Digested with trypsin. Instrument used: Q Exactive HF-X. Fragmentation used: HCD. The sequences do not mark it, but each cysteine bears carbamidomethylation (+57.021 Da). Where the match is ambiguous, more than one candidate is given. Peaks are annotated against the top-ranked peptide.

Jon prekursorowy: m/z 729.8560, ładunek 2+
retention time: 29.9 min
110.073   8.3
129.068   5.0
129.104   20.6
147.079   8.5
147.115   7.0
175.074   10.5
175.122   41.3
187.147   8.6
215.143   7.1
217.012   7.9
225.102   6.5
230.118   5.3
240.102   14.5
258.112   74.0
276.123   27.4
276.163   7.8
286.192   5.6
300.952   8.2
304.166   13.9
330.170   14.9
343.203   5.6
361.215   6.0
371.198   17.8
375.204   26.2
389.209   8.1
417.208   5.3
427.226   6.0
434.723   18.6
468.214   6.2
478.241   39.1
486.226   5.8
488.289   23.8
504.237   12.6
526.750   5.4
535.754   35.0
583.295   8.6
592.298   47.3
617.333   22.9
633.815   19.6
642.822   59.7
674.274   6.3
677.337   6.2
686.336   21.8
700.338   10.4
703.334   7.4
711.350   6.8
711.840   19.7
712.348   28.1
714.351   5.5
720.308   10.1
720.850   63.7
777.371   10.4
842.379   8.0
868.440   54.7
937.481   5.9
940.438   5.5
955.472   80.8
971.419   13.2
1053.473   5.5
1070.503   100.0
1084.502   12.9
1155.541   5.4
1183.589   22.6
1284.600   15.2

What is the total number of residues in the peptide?
13 amino acid residues.

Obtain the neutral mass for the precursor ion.
Take the m/z, subtract 1.00728, multiply what remains by 2, and you get 1457.697 Da.

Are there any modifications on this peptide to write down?
No, none.

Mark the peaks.
y1 = 175.122, y2 = 304.166, y3 = 375.204, y4 = 488.289, y5 = 617.333, y7 = 868.440, y7^2+ = 434.723, y8 = 955.472, y8^2+ = 478.241, y9 = 1070.503, y9^2+ = 535.754, y10 = 1183.589, y10^2+ = 592.298, y11^2+ = 642.822, y12^2+ = 686.336, b2 = 175.074, b3 = 276.123, b4 = 389.209, b5 = 504.237, b8 = 842.379, b9 = 971.419, b10 = 1084.502, b11 = 1155.541, y6-NH3 = 714.351, y9-NH3 = 1053.473, y9-H2O^2+ = 526.750, y10-H2O^2+ = 583.295, y11-H2O^2+ = 633.815, y12-H2O^2+ = 677.337, b3-H2O = 258.112, b4-H2O = 371.198, b5-H2O = 486.226, a2 = 147.079, a4 = 361.215, precursor-H2O^2+ = 720.850, int(TL-CO) = 187.147, int(TL) = 215.143, int(SH) = 225.102, int(TLD) = 330.170, imm H = 110.073

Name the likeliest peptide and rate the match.
- SSTLDSHNELAER (confidence 0.99)

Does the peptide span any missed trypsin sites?
No site was missed.

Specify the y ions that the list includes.
y1, y2, y3, y4, y5, y7, y8, y9, y10, y11 and y12.